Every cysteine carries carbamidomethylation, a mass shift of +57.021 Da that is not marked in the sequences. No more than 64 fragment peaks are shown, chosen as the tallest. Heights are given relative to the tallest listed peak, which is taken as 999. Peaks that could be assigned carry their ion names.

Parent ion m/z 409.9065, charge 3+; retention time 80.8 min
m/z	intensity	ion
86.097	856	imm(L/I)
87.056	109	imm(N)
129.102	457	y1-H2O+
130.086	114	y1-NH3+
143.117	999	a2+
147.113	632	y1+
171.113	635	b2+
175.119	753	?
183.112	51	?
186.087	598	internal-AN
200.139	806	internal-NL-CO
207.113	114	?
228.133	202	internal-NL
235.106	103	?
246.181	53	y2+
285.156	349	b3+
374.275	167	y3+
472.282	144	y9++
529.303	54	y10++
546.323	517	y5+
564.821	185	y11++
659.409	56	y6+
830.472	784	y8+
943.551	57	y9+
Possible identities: {"VANLGNLGDKVK": "99%"}
Mods: none | Elemental formula: C53H94N16O17 | Theoretical neutral mass: 1226.6983 Da | Precursor mass error: -0.5 ppm | Matched intensity: 88% | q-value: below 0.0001 | Protein match: Large ribosomal subunit protein bL9 (rplI, Q88DF1) | Residues: 9-20 | Organism: Pseudomonas putida | Order not shown by the fragments: G5-N6, G8-D9

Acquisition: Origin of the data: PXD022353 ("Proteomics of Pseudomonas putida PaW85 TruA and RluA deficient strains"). The specimen is from Pseudomonas putida KT2440. Sample details: strain: PaW85 (KT2440 isogenic); material: whole cells; genotype: rluA deletion; medium: M9 glucose + casamino acids; time: mid-log phase. The digestion used trypsin. Acquisition was done on LTQ Orbitrap XL.